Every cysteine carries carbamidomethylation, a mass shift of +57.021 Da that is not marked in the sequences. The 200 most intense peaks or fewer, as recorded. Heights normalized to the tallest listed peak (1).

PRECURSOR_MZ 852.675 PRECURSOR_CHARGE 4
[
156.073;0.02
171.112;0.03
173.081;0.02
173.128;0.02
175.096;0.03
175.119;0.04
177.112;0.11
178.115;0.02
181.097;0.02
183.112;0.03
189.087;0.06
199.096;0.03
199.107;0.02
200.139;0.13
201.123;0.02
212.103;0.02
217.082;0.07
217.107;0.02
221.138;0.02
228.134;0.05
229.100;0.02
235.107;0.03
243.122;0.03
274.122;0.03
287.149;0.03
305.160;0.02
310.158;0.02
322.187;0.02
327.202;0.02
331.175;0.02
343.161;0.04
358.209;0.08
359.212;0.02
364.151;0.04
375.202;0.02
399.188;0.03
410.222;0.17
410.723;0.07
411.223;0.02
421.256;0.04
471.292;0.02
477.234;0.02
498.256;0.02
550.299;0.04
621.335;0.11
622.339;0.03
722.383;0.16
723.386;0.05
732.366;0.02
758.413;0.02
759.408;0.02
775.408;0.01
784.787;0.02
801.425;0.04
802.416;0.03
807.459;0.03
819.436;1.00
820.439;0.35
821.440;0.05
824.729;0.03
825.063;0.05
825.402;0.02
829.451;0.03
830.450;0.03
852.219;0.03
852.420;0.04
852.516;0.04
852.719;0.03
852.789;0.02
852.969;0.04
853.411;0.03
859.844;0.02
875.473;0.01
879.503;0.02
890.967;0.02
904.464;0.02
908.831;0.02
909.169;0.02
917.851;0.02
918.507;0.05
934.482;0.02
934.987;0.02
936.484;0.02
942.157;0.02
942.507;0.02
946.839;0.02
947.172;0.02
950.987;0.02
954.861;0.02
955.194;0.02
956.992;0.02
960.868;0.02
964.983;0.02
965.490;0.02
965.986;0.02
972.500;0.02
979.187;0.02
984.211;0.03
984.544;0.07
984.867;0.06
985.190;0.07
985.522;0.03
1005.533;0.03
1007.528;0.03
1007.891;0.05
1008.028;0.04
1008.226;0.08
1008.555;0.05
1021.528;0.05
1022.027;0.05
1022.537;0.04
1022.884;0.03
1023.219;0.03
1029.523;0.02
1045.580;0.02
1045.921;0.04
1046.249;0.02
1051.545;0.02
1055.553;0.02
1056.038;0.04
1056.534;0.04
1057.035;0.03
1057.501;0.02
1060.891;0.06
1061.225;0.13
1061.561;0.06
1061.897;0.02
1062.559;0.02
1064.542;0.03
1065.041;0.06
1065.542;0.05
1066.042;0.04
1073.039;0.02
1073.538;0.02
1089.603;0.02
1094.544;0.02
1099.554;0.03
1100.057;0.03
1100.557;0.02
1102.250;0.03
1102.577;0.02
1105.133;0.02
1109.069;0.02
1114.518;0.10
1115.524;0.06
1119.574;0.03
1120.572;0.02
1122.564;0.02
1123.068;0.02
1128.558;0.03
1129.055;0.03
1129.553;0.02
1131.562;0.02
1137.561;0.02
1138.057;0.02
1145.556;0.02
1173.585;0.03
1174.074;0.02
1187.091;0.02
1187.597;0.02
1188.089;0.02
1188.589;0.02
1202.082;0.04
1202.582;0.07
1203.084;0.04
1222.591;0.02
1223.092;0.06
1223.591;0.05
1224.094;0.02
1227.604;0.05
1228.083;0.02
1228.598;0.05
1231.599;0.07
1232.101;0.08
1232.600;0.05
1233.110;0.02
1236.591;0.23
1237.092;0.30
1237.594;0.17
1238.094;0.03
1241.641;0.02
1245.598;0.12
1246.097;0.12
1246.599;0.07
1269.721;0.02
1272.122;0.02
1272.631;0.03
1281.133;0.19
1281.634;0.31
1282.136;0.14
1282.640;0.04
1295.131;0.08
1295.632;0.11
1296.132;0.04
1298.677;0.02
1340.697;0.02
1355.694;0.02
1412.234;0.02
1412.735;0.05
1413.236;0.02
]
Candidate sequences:
1. SEENYAVVGRRYKQTFLSCGGSVPTAEVFR, probability 0.99
Modifications: only the fixed ones
Calculated monoisotopic mass: 3406.6728 Da
Share of listed intensity explained: 50%
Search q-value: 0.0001
Protein: LD37516p (Dmel\CG11771, Q9VC06)
Observed mass: 3406.671 Da
Order not fixed by the main ion series: S1-E2, E3-F16
Fragment ions: 171.112 = internal AV | 173.128 = internal LS-CO | 175.119 = y1 | 181.097 = internal PT-H2O | 183.112 = internal LS-H2O | 189.087 = a2 | 199.107 = internal PT | 201.123 = internal LS | 217.082 = b2 | 235.107 = internal YA | 305.160 = y2-NH3 | 322.187 = y2 | 327.202 = internal AVVG | 358.209 = internal KQT | 359.212 = internal KQT isotope | 399.188 = internal PTAE | 410.222 = y7 2+ | 410.723 = y7 2+ isotope | 411.223 = y7 2+ 2nd isotope | 421.256 = y3 | 498.256 = internal PTAEV | 550.299 = y4 | 621.335 = y5 | 622.339 = y5 isotope | 722.383 = y6 | 723.386 = y6 isotope | 801.425 = y7-H2O | 802.416 = y7-NH3 | 819.436 = y7 | 820.439 = y7 isotope | 821.440 = y7 2nd isotope | 918.507 = y8 | 964.983 = b16 2+ | 965.490 = b16 2+ isotope | 965.986 = b16 2+ 2nd isotope | 1005.533 = y9 | 1021.528 = b17 2+ | 1022.027 = b17 2+ isotope | 1022.537 = b17 2+ 2nd isotope | 1056.038 = b18-H2O 2+ | 1056.534 = b18-H2O 2+ isotope | 1057.035 = b18-H2O 2+ 2nd isotope | 1064.542 = y28 3+ | 1065.041 = b18 2+ | 1065.542 = b18 2+ isotope | 1066.042 = b18 2+ 2nd isotope | 1119.574 = y11 | 1120.572 = y11 isotope | 1202.082 = b21 2+ | 1202.582 = b21 2+ isotope | 1203.084 = b21 2+ 2nd isotope | 1236.591 = b22-H2O 2+ | 1237.092 = b22-H2O 2+ isotope | 1237.594 = b22-H2O 2+ 2nd isotope | 1238.094 = b22-H2O 2+ 3rd isotope | 1245.598 = b22 2+ | 1246.097 = b22 2+ isotope | 1246.599 = b22 2+ 2nd isotope | 1295.131 = b23 2+ | 1295.632 = b23 2+ isotope | 1296.132 = b23 2+ 2nd isotope

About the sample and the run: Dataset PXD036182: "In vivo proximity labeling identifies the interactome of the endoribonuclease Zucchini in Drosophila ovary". Organism(s): Drosophila melanogaster. Sample conditions: material: ovary; genotype: transgenic Zucchini-TurboID; treatment: bait: Zucchini-TurboID; extract: streptavidin-enriched biotinylated peptides. Proteins were subjected to digestion with trypsin. Fragmentation was carried out by HCD, with Orbitrap Eclipse as the instrument.